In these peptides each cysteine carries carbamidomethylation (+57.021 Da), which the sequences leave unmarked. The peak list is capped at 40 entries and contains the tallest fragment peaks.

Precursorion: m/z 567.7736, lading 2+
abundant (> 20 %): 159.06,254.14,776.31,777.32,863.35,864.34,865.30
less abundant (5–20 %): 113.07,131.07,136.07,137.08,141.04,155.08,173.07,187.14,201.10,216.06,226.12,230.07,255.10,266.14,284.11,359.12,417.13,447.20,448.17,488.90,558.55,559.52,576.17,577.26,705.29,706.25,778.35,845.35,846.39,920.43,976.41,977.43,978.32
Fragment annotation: 131.07 -> a2 | 136.07 -> imm. Y | 141.04 -> b2-18 | 155.08 -> y1 | 159.06 -> b2 | 254.14 -> b3-18 | 266.14 -> y2-18 | 284.11 -> y2 | 359.12 -> b4 | 447.20 -> y3 | 448.17 -> y3 iso1 | 488.90 -> y8(2+) | 558.55 -> precursor-18(2+) | 576.17 -> y4 | 577.26 -> y4 iso1 | 705.29 -> y5 | 776.31 -> y6 | 845.35 -> y7-18 | 863.35 -> y7 | 976.41 -> y8
Suggested sequence: GTISAEEYEK[+8.0142] (99%)
PTMs: a heavy SILAC label on K10; Precursor mass error: -0.5 ppm; Cleavages seen: 8 of 9; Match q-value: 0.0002; Protein: 5-methyltetrahydropteroyltriglutamate--homocysteine methyltransferase (MET6, P05694); Observed mass: 1133.533 Da; Stretches of unproven order: G1-T2

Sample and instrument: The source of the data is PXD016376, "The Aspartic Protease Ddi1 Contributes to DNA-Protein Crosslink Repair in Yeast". Species of origin: Saccharomyces cerevisiae. The study asks whether the conserved aspartic protease Ddi1 helps repair DNA-protein crosslinks in budding yeast. Chromatin from yeast lacking WSS1 and DDI1, complemented with either wild-type DDI1 or the protease-dead ddi1-D220A and treated with hydroxyurea, was compared by SILAC proteomics. Conditions of this sample: material: chromatin fraction. Peptides were generated by digestion with trypsin. The spectra come from Orbitrap Fusion, and fragmentation was by HCD. Fragment m/z values are accurate only to about 0.5.